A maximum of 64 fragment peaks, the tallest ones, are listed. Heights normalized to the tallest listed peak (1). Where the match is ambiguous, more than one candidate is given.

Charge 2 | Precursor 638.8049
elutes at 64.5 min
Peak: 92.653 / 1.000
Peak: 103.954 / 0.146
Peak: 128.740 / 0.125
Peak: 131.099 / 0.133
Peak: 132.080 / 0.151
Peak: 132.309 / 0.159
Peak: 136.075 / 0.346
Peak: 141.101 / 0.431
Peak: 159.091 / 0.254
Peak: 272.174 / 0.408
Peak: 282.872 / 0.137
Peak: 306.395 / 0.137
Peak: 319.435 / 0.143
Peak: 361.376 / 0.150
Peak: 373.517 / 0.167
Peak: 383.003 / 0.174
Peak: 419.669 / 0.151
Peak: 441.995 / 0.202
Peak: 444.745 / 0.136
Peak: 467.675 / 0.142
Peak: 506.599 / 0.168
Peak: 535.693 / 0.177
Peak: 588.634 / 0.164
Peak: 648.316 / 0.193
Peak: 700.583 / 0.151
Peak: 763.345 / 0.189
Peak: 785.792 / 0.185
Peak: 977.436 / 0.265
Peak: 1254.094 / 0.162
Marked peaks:
159.091	immonium W
272.174	a2
648.316	y6
763.345	y7
977.436	y9
Candidates, best first: {"LWDVDSGEEVK": "90%"}
Mods: none | Chemical formula: C56H85N13O21 | Theoretical neutral mass: 1275.5983 Da | Mass error: -2.4 ppm | Intensity explained: 21% | Protein: Coronin (CORO7, A0A671Y994) | Order not shown by the fragments: L1-W2, D3-V4, S6-K11

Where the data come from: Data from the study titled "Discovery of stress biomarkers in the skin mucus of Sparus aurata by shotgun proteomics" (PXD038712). Sample from Sparus aurata. The sample: material: skin mucus; treatment: hypoxia. Enzyme used for proteolysis: trypsin. Mass spectrometer: Q Exactive.